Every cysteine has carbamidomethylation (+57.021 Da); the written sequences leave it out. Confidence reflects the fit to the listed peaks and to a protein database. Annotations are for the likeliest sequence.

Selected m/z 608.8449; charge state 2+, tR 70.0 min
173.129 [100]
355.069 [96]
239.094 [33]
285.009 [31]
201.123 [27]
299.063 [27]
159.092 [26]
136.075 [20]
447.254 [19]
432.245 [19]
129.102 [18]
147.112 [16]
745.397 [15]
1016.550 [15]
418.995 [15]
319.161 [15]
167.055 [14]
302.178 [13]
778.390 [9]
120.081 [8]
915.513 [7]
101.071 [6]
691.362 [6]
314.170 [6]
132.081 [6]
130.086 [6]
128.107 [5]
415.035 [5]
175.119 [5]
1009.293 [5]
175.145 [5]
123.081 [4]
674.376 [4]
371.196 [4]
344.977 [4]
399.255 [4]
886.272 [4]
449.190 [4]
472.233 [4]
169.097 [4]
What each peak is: 147.112 -> y1 +K, 319.161 -> y3 +GD, 432.245 -> y4 +I, 674.376 -> y6 +EI, 915.513 -> y9 +GLA, 201.123 -> b2 +TV, 129.102 -> y1-18, 130.086 -> y1-17, 173.129 -> a2, 314.170 -> int(LAE)
Proposed sequence: TVTGLAEIIGDK (99%)
Mods: none; Calculated monoisotopic mass: 1215.6711 Da; Backbone bonds with an ion: 6 of 11; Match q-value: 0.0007; From protein: Signal recognition particle SRP54 subunit M-domain domain-containing protein (PTTT1_LOCUS41229, A0A8J9TUT5); Organism: Phaeodactylum tricornutum; Neutral mass: 1215.675 Da; Order not shown by the fragments: T1-V2, G4-A6, E7-I8, G10-D11

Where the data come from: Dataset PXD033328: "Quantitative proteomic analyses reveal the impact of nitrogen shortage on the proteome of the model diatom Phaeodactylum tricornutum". Species of origin: Phaeodactylum tricornutum. Experimental condition: strain: Pt1 CCMP2561; material: cells; time: 7 days. Enzyme: trypsin. Fragmentation was carried out by HCD, with Q Exactive HF as the instrument.